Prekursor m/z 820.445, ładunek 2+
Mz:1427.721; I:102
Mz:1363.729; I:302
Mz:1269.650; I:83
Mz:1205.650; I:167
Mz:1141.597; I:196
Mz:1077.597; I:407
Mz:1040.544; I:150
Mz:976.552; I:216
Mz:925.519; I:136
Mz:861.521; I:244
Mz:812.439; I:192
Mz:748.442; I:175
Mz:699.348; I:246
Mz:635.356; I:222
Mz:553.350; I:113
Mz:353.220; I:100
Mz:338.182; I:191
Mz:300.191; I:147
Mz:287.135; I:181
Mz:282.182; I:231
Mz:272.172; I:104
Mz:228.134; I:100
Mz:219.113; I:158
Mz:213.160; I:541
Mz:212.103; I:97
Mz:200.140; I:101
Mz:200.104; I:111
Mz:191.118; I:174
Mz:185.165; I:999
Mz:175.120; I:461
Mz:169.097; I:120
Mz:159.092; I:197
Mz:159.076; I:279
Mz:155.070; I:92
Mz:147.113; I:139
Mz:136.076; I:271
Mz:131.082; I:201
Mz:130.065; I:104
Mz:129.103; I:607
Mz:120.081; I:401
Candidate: LVSAQTDLLTM[Oxidation]IYR
Conf.: 0.99
Mods: oxidation on M11 | Molecular formula: C72H122N18O23S | Matched intensity: 70% | Bonds covered: 10 of 13 | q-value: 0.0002 | Source protein: RND efflux system, membrane fusion protein (NITMOv2_0024, A0A0K2G6A9) | Neutral mass: 1638.875 Da
Identified fragments: y1 (175.120), y2 (338.182), y5 (699.348), y6 (812.439), y7 (925.519), y8 (1040.544), y9 (1141.597), y10 (1269.650), y12 (1427.721), b2 (213.160), b3 (300.191), y5-CH4SO (635.356), y7-CH4SO (861.521), y8-CH4SO (976.552), y9-CH4SO (1077.597), y10-CH4SO (1205.650), y12-CH4SO (1363.729), b3-H2O (282.182), b4-H2O (353.220), a2 (185.165), int. SA-CO (131.082), int. SA (159.076), int. AQ (200.104), int. SAQ (287.135), Imm-Y (136.076)

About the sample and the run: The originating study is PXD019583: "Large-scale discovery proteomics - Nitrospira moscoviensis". Sample species: Nitrospira moscoviensis. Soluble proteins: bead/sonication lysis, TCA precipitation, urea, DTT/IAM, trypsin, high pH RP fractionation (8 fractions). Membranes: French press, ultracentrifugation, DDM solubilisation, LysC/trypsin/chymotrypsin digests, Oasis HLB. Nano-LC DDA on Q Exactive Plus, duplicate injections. Recorded for this sample: strain: M-1; genome: NZ_CP011801.1; material: cells; medium: NOB mineral salts medium with nitrite; setting: membrane bioreactor, steady state; extract: membrane protein fraction (DDM solubilised). Enzymatic digestion was performed using trypsin.